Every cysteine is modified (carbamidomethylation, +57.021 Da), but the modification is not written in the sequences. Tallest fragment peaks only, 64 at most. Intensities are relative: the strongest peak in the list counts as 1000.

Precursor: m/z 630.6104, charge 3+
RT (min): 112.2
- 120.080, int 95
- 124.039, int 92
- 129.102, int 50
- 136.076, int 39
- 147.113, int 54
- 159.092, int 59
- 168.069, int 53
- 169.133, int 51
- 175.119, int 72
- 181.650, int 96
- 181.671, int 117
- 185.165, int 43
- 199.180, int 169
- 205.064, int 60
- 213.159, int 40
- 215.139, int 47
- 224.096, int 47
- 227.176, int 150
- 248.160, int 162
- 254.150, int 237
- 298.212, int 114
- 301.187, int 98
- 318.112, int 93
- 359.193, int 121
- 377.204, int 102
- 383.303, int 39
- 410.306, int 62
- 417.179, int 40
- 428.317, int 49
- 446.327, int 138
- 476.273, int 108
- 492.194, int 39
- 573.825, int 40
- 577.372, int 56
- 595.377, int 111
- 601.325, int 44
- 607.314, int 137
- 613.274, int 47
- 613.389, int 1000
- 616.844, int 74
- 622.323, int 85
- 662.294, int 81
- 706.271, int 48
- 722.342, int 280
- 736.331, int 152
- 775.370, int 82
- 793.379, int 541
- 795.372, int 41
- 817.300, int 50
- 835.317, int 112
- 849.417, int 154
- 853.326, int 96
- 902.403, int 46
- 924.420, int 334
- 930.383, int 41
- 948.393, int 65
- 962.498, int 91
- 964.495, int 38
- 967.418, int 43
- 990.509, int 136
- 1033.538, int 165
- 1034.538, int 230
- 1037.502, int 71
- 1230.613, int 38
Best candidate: GM(+15.99)WTMTELMADMVETK
Match probability: 98%
Chemical formula: C79H128N18O27S4; Error: +0.8 ppm; Explained intensity: 37%; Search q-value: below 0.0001; Protein match: Malate synthase G (glcB, P9WK17); Precursor neutral mass: 1888.809 Da
Peak labels: 129.102 -> y1-H2O | 147.113 -> y1 | 159.092 -> immonium W | 205.064 -> b2 | 248.160 -> y2 | 318.112 -> int(MAD) | 359.193 -> y3-H2O | 377.204 -> y3 | 417.179 -> int(ADMV) | 476.273 -> y4 | 492.194 -> b4 | 607.314 -> y5 | 706.271 -> b6-H2O | 722.342 -> y6 | 775.370 -> y7-H2O | 793.379 -> y7 | 835.317 -> b7-H2O | 853.326 -> b7 | 924.420 -> y8 | 948.393 -> b8-H2O | 1037.502 -> y9

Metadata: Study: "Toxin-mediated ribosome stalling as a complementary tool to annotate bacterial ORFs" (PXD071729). Organism(s): Mycobacterium tuberculosis H37Rv. Peptides were produced with trypsin as the protease. Acquisition instrument: Orbitrap Eclipse.